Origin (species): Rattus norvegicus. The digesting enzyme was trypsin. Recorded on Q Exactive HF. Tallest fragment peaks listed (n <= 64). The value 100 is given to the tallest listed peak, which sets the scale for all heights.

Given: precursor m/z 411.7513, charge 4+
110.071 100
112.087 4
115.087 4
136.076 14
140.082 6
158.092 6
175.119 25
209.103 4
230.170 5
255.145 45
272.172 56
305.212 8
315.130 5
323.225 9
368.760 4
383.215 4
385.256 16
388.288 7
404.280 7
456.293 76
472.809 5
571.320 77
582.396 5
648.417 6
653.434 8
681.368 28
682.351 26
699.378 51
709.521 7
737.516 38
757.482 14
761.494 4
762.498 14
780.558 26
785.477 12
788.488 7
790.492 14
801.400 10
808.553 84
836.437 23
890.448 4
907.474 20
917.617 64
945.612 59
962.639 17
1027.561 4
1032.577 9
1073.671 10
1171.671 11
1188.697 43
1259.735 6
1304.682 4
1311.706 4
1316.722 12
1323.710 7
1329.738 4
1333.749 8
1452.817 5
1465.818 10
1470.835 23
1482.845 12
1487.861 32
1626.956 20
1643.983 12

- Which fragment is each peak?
  175.119 = y_1; 272.172 = y_2; 385.256 = y_3; 456.293 = y_4; 571.320 = y_5; 699.378 = y_6; 836.437 = y_7; 907.474 = y_8; 737.516 = b_1; 808.553 = b_2; 945.612 = b_3; 1073.671 = b_4; 1188.697 = b_5; 1259.735 = b_6; 158.092 = y_1-NH3; 255.145 = y_2-NH3; 681.368 = y_6-H2O; 682.351 = y_6-NH3; 890.448 = y_8-NH3; 1171.671 = b_5-NH3; 709.521 = a_1; 780.558 = a_2; 917.617 = a_3; 1643.983 = precursor; 209.103 = int(AH); 315.130 = int(QDA); 110.071 = immonium H; 112.087 = immonium R-NH3; 305.212 = whole tag

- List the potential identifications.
  1. (+304.21)-K(+304.21)AHQDALPR	very high, 99%

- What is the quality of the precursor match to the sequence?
  We calculate m/z 411.7514, so the error is -0.2 ppm.

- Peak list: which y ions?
  y1, y2, y3, y4, y5, y6, y7 and y8.

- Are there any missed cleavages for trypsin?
  1, on the C-terminal side of K1.

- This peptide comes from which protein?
  Carnitine O-acetyltransferase (Crat, Q704S8), residues 29 to 37.